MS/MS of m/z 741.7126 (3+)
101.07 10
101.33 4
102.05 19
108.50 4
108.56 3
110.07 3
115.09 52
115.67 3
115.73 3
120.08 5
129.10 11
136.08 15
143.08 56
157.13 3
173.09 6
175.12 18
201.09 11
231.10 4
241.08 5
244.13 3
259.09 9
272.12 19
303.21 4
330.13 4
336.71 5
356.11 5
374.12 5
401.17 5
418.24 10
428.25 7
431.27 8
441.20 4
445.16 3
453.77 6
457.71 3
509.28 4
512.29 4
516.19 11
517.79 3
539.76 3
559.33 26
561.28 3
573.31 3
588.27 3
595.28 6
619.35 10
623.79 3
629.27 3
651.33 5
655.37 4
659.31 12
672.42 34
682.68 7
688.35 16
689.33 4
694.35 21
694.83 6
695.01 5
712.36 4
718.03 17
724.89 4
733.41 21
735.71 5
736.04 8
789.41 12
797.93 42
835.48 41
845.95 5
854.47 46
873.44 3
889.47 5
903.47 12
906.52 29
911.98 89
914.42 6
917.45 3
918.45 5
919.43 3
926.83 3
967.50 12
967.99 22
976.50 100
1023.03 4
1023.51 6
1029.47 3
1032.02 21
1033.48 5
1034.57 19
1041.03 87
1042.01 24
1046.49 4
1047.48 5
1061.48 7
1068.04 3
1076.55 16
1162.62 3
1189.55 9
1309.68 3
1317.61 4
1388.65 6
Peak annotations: 175.12 is y1 +R, 303.21 is y2 +K, 431.27 is y3 +Q, 559.33 is y4 +Q, 672.42 is y5 +L, 336.71 is y5^2+, 835.48 is y6 +Y, 418.24 is y6^2+, 906.52 is y7 +A, 453.77 is y7^2+, 1034.57 is y8 +Q, 517.79 is y8^2+, 1162.62 is y9 +Q, 733.41 is y11^2+ +RF, 797.93 is y12^2+ +E, 854.47 is y13^2+ +I, 911.98 is y14^2+ +D, 976.50 is y15^2+ +E, 651.33 is y15^3+, 1041.03 is y16^2+ +E, 694.35 is y16^3+, 1076.55 is y17^2+ +A, 718.03 is y17^3+, 143.08 is b2 +AA, 272.12 is b3 +E, 401.17 is b4 +E, 516.19 is b5 +D, 629.27 is b6 +I, 914.42 is b8 +ER, 457.71 is b8^2+, 1061.48 is b9 +F, 1189.55 is b10 +Q, 595.28 is b10^2+, 1317.61 is b11 +Q, 659.31 is b11^2+, 1388.65 is b12 +A, 694.83 is b12^2+, 509.28 is y8-NH3^2+, 573.31 is y9-NH3^2+, 724.89 is y11-NH3^2+, 789.41 is y12-NH3^2+, 845.95 is y13-NH3^2+, 903.47 is y14-NH3^2+, 967.50 is y15-H2O^2+, 967.99 is y15-NH3^2+, 1032.02 is y16-H2O^2+, 1068.04 is y17-NH3^2+, 115.09 is a2, 244.13 is a3, 735.71 is parent-H2O^3+, 736.04 is parent-NH3^3+, 173.09 is int AE-CO, 201.09 is int AE, 231.10 is int EE-CO, 241.08 is int EE-H2O, 259.09 is int EE, 330.13 is int AEE, 356.11 is int EED-H2O, 374.12 is int EED, 445.16 is int AEED, 561.28 is int ERFQ, 101.07 is immonium Q, 102.05 is immonium E, 120.08 is immonium F, 136.08 is immonium Y
Assignment: AAEEDIERFQQAYLQQKR - 0.99
Monoisotopic mass: 2222.1080 Da
Backbone bonds with an ion: 17 of 17
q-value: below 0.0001
From protein: Chromosome partition protein Smc (Amuc_0706, B2UQ08)
Stretches of unproven order: none

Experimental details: Sample source (organism): Akkermansia muciniphila ATCC BAA-835. The sample: strain: MucT (ATCC BAA-835); material: cells; medium: basal medium; treatment: vehicle control; time: 12 h. The digesting enzyme was trypsin. Note that the data were acquired on Orbitrap Exploris 480 with HCD fragmentation.